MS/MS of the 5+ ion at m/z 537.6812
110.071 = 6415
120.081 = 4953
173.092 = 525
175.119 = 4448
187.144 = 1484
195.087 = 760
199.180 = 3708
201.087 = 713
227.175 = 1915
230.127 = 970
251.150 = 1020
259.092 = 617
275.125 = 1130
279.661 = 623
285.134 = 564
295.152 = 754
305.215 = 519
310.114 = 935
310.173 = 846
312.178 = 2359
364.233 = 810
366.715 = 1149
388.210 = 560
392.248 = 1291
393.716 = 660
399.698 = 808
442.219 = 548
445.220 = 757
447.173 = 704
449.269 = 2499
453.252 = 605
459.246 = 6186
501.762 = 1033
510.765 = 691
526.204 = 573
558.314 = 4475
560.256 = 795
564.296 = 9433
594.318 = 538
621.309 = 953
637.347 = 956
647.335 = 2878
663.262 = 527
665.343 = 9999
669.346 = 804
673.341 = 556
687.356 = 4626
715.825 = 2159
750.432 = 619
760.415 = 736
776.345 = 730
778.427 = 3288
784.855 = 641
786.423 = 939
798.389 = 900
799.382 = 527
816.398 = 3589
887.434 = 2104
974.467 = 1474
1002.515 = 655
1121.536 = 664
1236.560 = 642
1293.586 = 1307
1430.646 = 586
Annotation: 175.119 = y1 +R | 312.178 = y2 +H | 459.246 = y3 +F | 230.127 = y3++ | 558.314 = y4 +V | 279.661 = y4++ | 687.356 = y5 +E | 816.398 = y6 +E | 887.434 = y7 +A | 974.467 = y8 +S | 1121.536 = y9 +F | 1236.560 = y10 +D | 1293.586 = y11 +G | 1430.646 = y12 +H | 715.825 = y12++ | 392.248 = b1 +(+304.21)-S | 449.269 = b2 +G | 564.296 = b3 +D | 665.343 = b4 +T | 778.427 = b5 +L | 295.152 = y2-NH3 | 442.219 = y3-NH3 | 669.346 = y5-H2O | 798.389 = y6-H2O | 399.698 = y6-H2O++ | 647.335 = b4-H2O | 760.415 = b5-H2O | 637.347 = a4 | 750.432 = a5 | 173.092 = internal AE-CO | 195.087 = internal HG | 199.180 = internal LL-CO | 201.087 = internal AE | 227.175 = internal LL | 251.150 = internal LH | 259.092 = internal EE | 275.125 = internal HH | 285.134 = internal FH | 310.114 = internal HGD | 364.233 = internal LLH | 388.210 = internal LHH | 447.173 = internal HHGD | 110.071 = immonium H | 120.081 = immonium F | 305.215 = cleaved tag
Assignment: (+304.21)-SGDTLLLLHHGDFSAEEVFHR [0.99]
Molecular formula: C114[13C]7H183N31[15N]2O36; Theoretical neutral mass: 2683.3679 Da; Explained intensity: 87%; Cleavages seen: 17 of 20; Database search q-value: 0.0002; Protein: Transmembrane protein 43 (TMEM43, Q9BTV4); Position in protein: 279-299; Taxon: Homo sapiens; Residues the ladder does not order: L6-H9

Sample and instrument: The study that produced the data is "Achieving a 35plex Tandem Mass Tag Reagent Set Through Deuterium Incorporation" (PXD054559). organism=Homo sapiens. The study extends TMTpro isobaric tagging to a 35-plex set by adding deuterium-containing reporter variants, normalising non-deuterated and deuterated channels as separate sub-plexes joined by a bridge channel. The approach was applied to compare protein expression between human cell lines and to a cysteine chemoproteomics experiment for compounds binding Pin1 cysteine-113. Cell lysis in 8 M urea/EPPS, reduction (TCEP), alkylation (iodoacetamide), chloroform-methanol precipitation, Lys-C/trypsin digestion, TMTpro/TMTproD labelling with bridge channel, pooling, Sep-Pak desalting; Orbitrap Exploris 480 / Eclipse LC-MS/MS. The sample: material: cells. Protein digestion was performed with trypsin. Fragmentation mode: HCD.